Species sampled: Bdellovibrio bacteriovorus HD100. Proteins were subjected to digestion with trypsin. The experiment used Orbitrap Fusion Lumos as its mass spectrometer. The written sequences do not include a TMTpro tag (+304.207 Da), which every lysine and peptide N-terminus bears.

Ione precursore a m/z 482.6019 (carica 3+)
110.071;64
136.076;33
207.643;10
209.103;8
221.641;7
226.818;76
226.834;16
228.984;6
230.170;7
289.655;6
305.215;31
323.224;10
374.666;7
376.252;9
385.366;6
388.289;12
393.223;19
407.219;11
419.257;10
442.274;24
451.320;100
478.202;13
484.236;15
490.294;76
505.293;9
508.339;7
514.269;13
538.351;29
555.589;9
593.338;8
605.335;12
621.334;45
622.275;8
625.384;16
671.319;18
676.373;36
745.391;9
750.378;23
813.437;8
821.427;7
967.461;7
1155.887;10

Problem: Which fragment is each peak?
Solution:
  305.215 tag ion
  419.257 b2+
  451.320 y1+
  490.294 b3+
  514.269 y7++
  538.351 y2+
  593.338 a4+
  621.334 b4+
  625.384 y3+
  750.378 b5+

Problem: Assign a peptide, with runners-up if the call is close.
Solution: GGAMEASSK - firm

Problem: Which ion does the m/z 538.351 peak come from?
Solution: The peak at m/z 538.351 is the ion y2+, which here means the last 2 residues (SK), charge 1+.

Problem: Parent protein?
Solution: DUF4286 domain-containing protein (Bd0698, Q6MPZ0), residues 46 to 54.

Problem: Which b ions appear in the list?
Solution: b2, b3, b4 and b5.